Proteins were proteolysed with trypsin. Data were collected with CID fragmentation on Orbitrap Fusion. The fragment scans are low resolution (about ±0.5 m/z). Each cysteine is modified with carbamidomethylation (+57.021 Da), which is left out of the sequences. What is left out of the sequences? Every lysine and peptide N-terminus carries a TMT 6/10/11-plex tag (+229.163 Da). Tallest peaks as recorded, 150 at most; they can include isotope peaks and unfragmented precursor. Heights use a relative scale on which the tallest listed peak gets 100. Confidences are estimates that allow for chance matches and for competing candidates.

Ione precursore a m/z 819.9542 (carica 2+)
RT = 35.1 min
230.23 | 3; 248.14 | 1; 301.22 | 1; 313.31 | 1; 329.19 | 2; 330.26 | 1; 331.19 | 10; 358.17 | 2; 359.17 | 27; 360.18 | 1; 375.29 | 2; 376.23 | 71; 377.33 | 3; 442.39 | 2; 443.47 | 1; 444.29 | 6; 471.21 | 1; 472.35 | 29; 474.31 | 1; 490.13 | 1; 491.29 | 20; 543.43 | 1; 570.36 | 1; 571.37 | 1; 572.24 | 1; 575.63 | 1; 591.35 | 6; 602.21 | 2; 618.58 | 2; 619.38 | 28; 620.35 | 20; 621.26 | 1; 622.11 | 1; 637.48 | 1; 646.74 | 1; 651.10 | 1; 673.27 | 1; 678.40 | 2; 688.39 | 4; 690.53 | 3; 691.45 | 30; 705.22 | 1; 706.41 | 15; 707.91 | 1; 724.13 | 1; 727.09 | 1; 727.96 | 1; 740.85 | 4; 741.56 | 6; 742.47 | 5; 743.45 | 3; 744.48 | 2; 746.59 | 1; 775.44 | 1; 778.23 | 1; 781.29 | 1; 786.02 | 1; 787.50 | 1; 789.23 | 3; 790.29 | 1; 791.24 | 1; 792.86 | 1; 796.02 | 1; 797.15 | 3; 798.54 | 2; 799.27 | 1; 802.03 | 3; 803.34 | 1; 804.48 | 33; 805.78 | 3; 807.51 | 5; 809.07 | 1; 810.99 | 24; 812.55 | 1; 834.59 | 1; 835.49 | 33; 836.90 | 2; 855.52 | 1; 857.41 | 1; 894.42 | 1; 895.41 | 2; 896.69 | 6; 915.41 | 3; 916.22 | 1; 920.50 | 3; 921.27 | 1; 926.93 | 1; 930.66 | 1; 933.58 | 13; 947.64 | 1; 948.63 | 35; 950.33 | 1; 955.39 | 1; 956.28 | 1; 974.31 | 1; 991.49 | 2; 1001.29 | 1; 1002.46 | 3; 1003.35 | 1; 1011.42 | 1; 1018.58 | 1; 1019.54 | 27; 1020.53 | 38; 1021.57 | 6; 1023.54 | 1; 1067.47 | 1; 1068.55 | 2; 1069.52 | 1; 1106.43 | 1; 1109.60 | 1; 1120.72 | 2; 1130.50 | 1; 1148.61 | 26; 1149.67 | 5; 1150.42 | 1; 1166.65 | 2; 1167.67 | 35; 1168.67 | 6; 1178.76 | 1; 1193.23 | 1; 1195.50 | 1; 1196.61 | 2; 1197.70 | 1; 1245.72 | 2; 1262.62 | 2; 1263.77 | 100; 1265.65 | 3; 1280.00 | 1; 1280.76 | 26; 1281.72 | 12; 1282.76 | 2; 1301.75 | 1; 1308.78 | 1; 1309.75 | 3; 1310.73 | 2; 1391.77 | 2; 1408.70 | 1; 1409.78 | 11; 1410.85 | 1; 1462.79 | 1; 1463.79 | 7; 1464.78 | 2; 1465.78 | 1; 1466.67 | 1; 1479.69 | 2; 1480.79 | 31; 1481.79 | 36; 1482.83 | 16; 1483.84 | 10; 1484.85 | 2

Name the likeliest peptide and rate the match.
{"ELFSELAEDK": "99%"}

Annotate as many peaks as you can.
1263.77 = b9, 376.23 = y1, 1020.53 = y7, 948.63 = b6, 1167.67 = y8, 804.48 = y5, 835.49 = b5, 691.45 = y4, 472.35 = b2, 619.38 = b3, 1019.54 = b7, 359.17 = b1, 1280.76 = y9, 1148.61 = b8, 810.99 = precursor-H2O++, 491.29 = y2, 620.35 = y3, 706.41 = b4, 933.58 = y6, 1281.72 = y9 13C, 331.19 = a1, 591.35 = a3, 1168.67 = y8 13C, 444.29 = a2, 1021.57 = y7 13C, 807.51 = a5, 688.39 = b4-H2O, 920.50 = a6, 377.33 = y1 13C, 1245.72 = b9-H2O, 1262.62 = y9-H2O, 360.18 = b1 13C, 621.26 = y3 13C

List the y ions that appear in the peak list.
y1, y2, y3, y4, y5, y6, y7, y8 and y9.

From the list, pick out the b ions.
b1, b2, b3, b4, b5, b6, b7, b8 and b9.

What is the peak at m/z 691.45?
The signal at m/z 691.45 is annotated y4: the last 4 residues (AEDK), charge 1+.